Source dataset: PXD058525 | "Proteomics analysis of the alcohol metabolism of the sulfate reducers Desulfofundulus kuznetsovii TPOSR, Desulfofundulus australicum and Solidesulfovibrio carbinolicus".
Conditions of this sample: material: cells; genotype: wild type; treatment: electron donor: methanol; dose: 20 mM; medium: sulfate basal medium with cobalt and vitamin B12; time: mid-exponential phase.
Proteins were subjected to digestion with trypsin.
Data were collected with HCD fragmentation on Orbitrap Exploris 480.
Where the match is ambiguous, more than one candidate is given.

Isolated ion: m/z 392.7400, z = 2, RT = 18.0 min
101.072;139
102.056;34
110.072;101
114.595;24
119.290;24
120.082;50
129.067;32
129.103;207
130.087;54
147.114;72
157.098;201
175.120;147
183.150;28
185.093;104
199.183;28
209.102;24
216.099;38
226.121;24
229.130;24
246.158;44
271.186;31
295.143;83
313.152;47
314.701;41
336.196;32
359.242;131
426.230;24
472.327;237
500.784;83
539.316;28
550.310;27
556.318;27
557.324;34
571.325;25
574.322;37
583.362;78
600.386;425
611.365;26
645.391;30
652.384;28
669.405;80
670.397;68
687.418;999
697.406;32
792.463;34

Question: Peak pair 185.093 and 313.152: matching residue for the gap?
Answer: The observed gap, 128.059, agrees with the residue mass of glutamine (Q), 128.059.

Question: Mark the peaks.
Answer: {"y1 +R": 175.120, "y2 +A": 246.158, "y3 +L": 359.242, "y4 +L": 472.327, "y5 +Q": 600.386, "y6 +S": 687.418, "b2 +PS": 185.093, "b3 +Q": 313.152, "y2-NH3": 229.130, "y5-NH3": 583.362, "y6-H2O": 669.405, "y6-NH3": 670.397, "b3-H2O": 295.143, "a2": 157.098, "int(SQ)": 216.099, "immonium Q": 101.072}

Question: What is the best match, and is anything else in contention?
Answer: PSQLLAR, 99%

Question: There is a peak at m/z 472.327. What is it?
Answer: The ion observed at m/z 472.327 is y4. It represents the last 4 residues (LLAR), charge 1+.

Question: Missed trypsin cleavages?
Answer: No missed sites.